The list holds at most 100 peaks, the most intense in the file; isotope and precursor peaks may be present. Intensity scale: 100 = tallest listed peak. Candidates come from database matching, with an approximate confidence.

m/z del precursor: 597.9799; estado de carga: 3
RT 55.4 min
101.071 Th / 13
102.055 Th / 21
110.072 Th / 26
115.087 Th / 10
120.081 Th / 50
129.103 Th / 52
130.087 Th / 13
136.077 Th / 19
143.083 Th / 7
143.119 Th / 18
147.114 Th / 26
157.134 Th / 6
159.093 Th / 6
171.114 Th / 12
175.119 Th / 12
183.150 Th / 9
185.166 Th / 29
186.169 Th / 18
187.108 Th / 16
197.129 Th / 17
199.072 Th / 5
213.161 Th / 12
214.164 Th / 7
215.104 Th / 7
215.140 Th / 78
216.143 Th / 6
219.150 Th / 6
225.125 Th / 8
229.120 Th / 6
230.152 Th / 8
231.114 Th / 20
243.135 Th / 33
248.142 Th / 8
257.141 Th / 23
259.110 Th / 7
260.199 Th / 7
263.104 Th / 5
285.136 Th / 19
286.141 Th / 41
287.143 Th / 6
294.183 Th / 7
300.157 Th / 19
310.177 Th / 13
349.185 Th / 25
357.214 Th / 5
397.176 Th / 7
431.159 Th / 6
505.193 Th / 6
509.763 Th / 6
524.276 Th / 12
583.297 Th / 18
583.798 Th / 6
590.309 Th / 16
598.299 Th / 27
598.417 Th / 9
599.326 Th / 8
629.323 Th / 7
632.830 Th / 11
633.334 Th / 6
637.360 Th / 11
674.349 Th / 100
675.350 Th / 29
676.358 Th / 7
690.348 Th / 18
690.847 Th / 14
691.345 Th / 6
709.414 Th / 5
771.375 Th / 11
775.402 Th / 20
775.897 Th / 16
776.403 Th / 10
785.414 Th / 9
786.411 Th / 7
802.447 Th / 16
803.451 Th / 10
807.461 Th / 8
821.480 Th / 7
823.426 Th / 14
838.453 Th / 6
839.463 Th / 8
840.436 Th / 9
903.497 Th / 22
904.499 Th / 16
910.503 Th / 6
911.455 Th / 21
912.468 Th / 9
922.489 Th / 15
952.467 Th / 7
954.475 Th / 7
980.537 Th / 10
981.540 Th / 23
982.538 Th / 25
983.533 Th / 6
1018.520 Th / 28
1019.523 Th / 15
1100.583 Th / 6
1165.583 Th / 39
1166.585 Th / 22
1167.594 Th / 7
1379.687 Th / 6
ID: LEGIDVFDTKPLDSSR - 99%
Elemental formula: C78H126N20O28
Matched intensity: 50%
Bonds covered: 11 of 15
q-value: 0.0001
Observed mass: 1790.918 Da
Order taken from the database: L1-E2, P11-D13
Fragment ions: 102.055 Imm-E, 120.081 Imm-F, 175.119 y1, 215.140 a2, 216.143 a2 isotope, 225.125 b2-H2O, 243.135 b2, 286.141 int GID, 287.143 int GID isotope, 300.157 b3, 349.185 y3, 509.763 y9++, 583.297 y10++, 583.798 y10++ isotope, 632.830 y11++, 633.334 y11++ isotope, 674.349 y6, 675.350 y6 isotope, 676.358 y6 2nd isotope, 690.348 y12++, 690.847 y12++ isotope, 691.345 y12++ 2nd isotope, 775.402 y14++, 775.897 y14++ isotope, 776.403 y14++ 2nd isotope, 785.414 y7-NH3, 786.411 y7-NH3 isotope, 802.447 y7, 803.451 y7 isotope, 903.497 y8, 904.499 y8 isotope, 1018.520 y9, 1019.523 y9 isotope, 1100.583 b10-H2O, 1165.583 y10, 1166.585 y10 isotope, 1167.594 y10 2nd isotope, 1379.687 y12

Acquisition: Species sampled: Saccharomyces cerevisiae. Conditions of this sample: material: mitochondria; genotype: fmp40 deletion; method: Orbitrap Exploris 480, DDA positive mode. Proteins were subjected to digestion with trypsin. Fragmentation type: HCD.